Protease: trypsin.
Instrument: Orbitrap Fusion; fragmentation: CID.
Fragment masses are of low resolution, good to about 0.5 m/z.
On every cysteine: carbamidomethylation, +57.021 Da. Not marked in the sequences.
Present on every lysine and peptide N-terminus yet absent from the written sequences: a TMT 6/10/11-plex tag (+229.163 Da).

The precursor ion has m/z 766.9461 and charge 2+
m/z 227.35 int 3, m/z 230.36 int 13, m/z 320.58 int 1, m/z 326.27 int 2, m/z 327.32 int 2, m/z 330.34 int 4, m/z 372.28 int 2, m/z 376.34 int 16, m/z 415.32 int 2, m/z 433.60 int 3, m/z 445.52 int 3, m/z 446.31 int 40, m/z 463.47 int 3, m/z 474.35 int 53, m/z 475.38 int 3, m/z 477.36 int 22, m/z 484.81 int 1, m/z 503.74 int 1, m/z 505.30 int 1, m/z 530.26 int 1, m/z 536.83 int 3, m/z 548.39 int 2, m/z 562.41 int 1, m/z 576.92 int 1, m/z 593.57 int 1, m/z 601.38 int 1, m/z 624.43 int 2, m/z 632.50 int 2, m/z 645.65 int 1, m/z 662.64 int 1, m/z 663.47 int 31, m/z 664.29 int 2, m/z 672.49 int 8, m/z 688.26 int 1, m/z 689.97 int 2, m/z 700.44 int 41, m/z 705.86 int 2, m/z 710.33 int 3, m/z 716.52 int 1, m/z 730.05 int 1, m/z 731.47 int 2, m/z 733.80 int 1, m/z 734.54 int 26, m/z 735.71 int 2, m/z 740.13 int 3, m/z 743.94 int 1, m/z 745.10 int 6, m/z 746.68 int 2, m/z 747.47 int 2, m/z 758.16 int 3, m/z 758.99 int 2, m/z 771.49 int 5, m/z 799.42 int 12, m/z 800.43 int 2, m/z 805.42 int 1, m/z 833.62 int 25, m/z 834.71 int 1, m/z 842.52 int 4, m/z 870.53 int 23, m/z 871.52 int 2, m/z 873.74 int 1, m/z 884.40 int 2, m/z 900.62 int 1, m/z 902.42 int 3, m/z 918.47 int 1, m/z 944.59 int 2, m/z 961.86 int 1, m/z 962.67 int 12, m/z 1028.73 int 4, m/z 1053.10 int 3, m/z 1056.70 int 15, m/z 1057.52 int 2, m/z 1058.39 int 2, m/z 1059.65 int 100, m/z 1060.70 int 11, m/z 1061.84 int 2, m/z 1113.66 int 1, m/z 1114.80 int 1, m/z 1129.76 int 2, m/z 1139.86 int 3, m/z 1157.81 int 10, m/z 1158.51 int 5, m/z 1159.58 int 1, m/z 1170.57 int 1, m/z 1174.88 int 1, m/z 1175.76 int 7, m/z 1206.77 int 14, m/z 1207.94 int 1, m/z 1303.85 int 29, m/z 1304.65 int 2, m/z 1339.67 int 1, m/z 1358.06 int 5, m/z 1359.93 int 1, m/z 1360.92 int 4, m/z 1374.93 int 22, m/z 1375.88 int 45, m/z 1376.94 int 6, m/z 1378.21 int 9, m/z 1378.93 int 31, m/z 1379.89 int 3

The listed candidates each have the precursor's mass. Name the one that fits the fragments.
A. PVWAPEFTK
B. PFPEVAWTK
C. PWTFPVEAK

The answer is PFPEVAWTK, option B.

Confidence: very high
Peak labels:
376.34: y1
477.36: y2
663.47: y3
734.54: y4
833.62: y5
962.67: y6
1059.65: y7
1206.77: y8
474.35: b2
700.44: b4
799.42: b5
870.53: b6
1056.70: b7
1157.81: b8
446.31: a2
672.49: a4
771.49: a5
842.52: a6
1028.73: a7
758.16: precursor-18(2+)
475.38: b2 iso1
664.29: y3 iso1
735.71: y4 iso1
800.43: b5 iso1
834.71: y5 iso1
871.52: b6 iso1
1057.52: b7 iso1
1060.70: y7 iso1
1207.94: y8 iso1